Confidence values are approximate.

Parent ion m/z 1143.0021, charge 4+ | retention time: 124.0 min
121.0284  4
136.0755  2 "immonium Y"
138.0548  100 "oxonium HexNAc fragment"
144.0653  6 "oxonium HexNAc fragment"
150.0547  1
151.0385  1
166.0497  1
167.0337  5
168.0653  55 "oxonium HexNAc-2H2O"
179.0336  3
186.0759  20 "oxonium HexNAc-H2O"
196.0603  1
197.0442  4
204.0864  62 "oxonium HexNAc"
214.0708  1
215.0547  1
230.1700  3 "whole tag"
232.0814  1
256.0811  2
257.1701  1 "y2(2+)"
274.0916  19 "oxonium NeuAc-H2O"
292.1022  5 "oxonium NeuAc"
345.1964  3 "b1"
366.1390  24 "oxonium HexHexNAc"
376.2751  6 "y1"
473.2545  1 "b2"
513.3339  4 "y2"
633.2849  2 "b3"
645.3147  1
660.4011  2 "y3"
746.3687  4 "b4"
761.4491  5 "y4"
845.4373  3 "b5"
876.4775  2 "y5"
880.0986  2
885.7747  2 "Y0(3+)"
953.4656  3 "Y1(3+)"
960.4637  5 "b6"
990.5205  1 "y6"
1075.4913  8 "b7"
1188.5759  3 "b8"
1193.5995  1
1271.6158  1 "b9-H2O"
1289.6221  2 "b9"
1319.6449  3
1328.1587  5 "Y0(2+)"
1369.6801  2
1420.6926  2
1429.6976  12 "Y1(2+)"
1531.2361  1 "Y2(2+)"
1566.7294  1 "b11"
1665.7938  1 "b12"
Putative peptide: (tmt)-DQC(cam)IVDDITYNVN(HexNAc4Hex5NeuAc1)DTFHK(tmt) (probable)
Calculated mass: 4567.9822 Da | Precursor mass error: -0.6 ppm | Protein match: Fibronectin (Fn1, P11276) | Position in protein: 516-533 | Species: Mus musculus | Order taken from the database: Y10-N11

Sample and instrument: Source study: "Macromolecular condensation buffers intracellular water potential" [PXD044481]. The sample is from Mus musculus. Protein cleavage by trypsin. Note that the data were acquired on Q Exactive with HCD fragmentation.